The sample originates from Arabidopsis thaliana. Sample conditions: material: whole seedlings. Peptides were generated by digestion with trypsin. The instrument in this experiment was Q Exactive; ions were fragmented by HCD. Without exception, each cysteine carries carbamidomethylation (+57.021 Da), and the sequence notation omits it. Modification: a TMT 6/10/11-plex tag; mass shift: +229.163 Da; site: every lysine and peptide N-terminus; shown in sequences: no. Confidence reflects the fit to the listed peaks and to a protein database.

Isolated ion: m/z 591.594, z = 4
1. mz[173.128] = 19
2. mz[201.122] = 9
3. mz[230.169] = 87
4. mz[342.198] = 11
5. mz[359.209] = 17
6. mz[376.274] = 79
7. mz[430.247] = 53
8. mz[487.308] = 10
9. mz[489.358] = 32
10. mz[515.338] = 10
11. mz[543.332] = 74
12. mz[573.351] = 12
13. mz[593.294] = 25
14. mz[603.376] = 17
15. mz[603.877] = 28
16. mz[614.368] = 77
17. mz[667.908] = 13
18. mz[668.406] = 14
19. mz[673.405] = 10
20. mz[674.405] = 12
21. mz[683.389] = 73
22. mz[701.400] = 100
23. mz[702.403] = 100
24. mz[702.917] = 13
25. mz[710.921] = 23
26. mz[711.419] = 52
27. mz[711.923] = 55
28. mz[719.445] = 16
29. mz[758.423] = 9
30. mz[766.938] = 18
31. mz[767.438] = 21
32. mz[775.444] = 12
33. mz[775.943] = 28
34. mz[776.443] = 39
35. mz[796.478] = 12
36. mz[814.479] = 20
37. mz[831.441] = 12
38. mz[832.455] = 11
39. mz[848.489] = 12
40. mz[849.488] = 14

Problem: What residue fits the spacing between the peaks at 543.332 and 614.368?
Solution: The spacing of 71.036 matches alanine (A), whose residue mass is 71.037.

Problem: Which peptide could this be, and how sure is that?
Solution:
- EALASLESQKEETIK (confidence 0.99)

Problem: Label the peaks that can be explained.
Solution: 173.128 is int SL-CO | 201.122 is int SL | 230.169 is cleaved tag | 359.209 is b1 | 376.274 is y1 | 430.247 is b2 | 487.308 is int KE | 489.358 is y2 | 515.338 is a3 | 543.332 is b3 | 573.351 is int SQK | 603.376 is y6^2 | 614.368 is b4 | 673.405 is a5 | 683.389 is b5-H2O | 701.400 is b5 | 702.403 is int ESQK | 710.921 is y8^2 | 719.445 is y4 | 775.444 is y9^2 | 796.478 is b6-H2O | 814.479 is b6 | 848.489 is y5